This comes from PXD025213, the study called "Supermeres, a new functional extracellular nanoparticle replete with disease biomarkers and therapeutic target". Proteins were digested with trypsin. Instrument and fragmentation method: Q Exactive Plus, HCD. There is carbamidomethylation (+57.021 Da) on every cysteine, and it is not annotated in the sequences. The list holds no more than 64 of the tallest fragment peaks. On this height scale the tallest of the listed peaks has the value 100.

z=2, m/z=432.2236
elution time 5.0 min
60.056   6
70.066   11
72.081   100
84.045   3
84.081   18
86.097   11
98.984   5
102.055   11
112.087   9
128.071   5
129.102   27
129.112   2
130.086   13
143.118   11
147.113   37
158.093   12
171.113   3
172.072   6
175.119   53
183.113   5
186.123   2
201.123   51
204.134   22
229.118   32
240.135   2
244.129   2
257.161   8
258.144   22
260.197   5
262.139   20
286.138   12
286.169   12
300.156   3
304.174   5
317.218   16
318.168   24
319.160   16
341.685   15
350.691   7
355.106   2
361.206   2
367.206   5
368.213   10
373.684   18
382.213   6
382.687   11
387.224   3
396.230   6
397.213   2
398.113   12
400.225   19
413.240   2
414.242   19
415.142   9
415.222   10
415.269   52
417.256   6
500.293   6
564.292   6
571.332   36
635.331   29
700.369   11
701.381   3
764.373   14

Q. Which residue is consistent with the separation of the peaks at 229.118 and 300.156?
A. Gap of 71.038 observed, consistent with residue mass 71.037 for alanine (A).

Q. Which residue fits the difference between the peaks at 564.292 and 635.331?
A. The match is alanine (A): gap 71.039, residue mass 71.037.

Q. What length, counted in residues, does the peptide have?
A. The peptide is 7 residues long.

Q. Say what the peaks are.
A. imm(V) = 72.08, imm(E-H2O) = 84.05, imm(K-NH3) = 84.08, imm(E) = 102.06, imm(R-NH3) = 112.09, imm(R) = 129.11, y1-NH3 = 158.09, y1 = 175.12, a2 = 201.12, b2 = 229.12, y5-CH4SO^2 = 286.17, b3 = 300.16, y5^2 = 318.17, y6-CH4SO^2 = 350.69, y6-H2O^2 = 373.68, y6^2 = 382.69, y3-NH3 = 400.23, y3 = 417.26, y4-CH4SO = 500.29, y4 = 564.29, y5-CH4SO = 571.33, y5 = 635.33, y6-CH4SO = 700.37, y6 = 764.37

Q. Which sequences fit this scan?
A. VEAM[Oxidation]NKR (99%)

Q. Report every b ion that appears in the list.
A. b2 and b3.

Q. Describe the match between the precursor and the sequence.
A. The theoretical value, m/z 432.2238, yields a relative error of -0.5 ppm.